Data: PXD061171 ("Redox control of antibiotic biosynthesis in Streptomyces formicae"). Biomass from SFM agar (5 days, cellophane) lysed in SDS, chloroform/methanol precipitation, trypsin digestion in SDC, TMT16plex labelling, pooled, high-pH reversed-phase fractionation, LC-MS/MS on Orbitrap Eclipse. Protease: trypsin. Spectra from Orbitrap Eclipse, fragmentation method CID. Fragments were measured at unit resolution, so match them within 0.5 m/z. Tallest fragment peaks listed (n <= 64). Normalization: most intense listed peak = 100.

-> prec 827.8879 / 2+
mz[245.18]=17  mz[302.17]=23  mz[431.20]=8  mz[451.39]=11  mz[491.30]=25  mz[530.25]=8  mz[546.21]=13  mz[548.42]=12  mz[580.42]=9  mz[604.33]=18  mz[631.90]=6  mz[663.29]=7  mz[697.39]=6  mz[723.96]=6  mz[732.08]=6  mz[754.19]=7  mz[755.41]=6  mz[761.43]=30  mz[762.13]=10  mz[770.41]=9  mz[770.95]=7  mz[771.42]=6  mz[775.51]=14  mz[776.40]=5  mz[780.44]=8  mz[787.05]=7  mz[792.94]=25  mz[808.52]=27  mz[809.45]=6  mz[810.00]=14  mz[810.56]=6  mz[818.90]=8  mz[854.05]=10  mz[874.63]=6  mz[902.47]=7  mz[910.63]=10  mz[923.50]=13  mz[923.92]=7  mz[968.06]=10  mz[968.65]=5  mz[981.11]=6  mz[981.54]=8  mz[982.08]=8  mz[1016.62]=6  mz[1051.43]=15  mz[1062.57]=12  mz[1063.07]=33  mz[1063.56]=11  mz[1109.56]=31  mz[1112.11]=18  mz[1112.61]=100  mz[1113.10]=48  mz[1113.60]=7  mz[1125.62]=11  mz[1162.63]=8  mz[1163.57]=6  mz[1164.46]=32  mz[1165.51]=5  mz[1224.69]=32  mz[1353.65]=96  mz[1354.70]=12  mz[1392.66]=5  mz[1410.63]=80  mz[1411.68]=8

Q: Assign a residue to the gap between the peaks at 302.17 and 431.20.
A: Measured gap 129.03 versus residue mass 129.04: a match to glutamate (E).

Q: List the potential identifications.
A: (+304.21)-WLGFDWDEGPE
Confidence in the match: high
Alternative assignments: -

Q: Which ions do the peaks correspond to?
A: 245.18 y2 +PE | 302.17 y3 +G | 431.20 y4 +E | 546.21 y5 +D | 1051.43 y9 | 1164.46 y10 +L | 491.30 b1 +(+304.21)-W | 604.33 b2 +L | 808.52 b4 +GF | 923.50 b5 +D | 1109.56 b6 +W | 1224.69 b7 +D | 1353.65 b8 +E | 1410.63 b9 +G | 1392.66 b9-H2O | 780.44 a4 | 818.90 prec-H2O++ | 809.45 b4 isotope | 1165.51 y10 isotope | 1354.70 b8 isotope | 1411.68 b9 isotope